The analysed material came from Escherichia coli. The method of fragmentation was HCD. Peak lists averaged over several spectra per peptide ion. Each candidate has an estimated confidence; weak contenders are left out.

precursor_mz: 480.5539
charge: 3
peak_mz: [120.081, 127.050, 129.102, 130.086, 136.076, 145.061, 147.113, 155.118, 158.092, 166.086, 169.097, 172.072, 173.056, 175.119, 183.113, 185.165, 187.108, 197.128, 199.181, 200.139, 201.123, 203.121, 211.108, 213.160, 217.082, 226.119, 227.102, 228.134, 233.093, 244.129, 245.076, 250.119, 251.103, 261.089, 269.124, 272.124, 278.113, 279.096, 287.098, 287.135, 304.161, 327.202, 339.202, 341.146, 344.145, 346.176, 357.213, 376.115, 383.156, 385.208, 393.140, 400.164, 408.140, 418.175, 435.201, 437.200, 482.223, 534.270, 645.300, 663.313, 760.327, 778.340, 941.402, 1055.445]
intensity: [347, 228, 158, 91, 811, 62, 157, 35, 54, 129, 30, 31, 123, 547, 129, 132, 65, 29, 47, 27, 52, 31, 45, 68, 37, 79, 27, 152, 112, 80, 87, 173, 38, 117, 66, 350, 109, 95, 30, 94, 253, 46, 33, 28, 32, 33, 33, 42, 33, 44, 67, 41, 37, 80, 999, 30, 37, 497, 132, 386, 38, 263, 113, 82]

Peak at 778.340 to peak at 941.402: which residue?
With a residue mass of 163.063, tyrosine (Y) matches the gap of 163.062.

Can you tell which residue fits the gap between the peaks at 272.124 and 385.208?
With a residue mass of 113.084, leucine or isoleucine (L/I) matches the gap of 113.084.

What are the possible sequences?
GDVLNYDEVMER
Probability correct: 0.99
Other candidates: none

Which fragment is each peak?
* 175.119 = y1
* 304.161 = y2
* 435.201 = y3
* 534.270 = y4
* 663.313 = y5
* 778.340 = y6
* 941.402 = y7
* 1055.445 = y8
* 173.056 = b2
* 272.124 = b3
* 385.208 = b4
* 158.092 = y1-NH3
* 287.135 = y2-NH3
* 418.175 = y3-NH3
* 482.223 = b5-NH3
* 145.061 = a2
* 244.129 = a3
* 357.213 = a4
* 185.165 = internal-VL-CO
* 200.139 = internal-LN-CO
* 213.160 = internal-VL
* 217.082 = internal-DE-CO
* 228.134 = internal-LN
* 233.093 = internal-ME-CO
* 245.076 = internal-DE
* 250.119 = internal-NY-CO
* 251.103 = internal-YD-CO
* 261.089 = internal-ME
* 278.113 = internal-NY
* 279.096 = internal-YD
* 327.202 = internal-VLN
* 344.145 = internal-DEV
* 393.140 = internal-NYD
* 408.140 = internal-YDE
* 136.076 = immonium Y